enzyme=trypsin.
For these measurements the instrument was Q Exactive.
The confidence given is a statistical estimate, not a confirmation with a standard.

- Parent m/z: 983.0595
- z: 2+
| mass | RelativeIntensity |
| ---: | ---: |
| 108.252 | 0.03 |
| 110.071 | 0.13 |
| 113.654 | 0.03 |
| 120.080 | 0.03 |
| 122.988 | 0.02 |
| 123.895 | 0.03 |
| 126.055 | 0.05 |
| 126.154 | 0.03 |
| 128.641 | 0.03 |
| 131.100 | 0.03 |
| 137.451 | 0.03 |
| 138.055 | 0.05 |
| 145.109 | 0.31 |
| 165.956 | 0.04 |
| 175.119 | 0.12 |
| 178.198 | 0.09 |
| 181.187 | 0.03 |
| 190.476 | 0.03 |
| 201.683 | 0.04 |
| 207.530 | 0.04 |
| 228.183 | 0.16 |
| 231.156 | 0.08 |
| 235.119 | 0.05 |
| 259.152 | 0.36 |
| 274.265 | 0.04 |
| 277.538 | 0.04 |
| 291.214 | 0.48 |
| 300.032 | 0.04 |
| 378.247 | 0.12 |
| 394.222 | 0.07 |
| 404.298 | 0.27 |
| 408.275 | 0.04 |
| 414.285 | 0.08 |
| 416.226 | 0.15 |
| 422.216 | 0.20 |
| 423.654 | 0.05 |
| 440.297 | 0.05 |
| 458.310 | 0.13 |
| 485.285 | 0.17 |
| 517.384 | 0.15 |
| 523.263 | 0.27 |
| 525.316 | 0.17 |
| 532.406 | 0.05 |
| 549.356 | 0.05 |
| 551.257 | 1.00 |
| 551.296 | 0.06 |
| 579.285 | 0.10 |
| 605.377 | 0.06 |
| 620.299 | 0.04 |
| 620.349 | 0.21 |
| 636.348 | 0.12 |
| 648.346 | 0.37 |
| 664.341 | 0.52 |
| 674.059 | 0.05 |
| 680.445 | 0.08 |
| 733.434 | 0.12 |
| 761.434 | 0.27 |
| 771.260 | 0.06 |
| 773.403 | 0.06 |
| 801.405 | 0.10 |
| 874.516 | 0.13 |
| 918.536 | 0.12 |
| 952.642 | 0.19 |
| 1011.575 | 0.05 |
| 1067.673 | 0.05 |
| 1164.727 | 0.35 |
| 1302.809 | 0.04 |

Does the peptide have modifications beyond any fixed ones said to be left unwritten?
Yes, it is modified: an iTRAQ 4-plex tag on the N-terminus, an iTRAQ 4-plex tag on K8 and an iTRAQ 4-plex tag on K12.

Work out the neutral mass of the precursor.
1964.104 Da, from (m/z − 1.00728) × 2.

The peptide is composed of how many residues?
The peptide has 12 residues.

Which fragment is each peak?
291.214  y1
404.298  y2
517.384  y3
680.445  y4
952.642  y5
1067.673  y6
1164.727  y7
259.152  b1
422.216  b2
551.257  b3
664.341  b4
801.405  b5
231.156  a1
394.222  a2
523.263  a3
636.348  a4
773.403  a5
235.119  int HP
485.285  int PDK(itraq4)
551.296  int DK(itraq4)Y
648.346  int PDK(itraq4)Y
761.434  int PDK(itraq4)YI
874.516  int PDK(itraq4)YIL
110.071  imm H
145.109  tag ion

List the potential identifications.
(itraq4)-NYELHPDK(itraq4)YILK(itraq4) (0.99)

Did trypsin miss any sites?
1; cleavage was missed after K8.

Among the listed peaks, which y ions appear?
y1, y2, y3, y4, y5, y6 and y7.

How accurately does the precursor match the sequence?
By calculation the m/z is 983.0621, which means an error of -2.7 ppm.

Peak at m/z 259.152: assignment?
m/z: 259.152 | Ion: b1 | Description: the first residue (N), charge 1+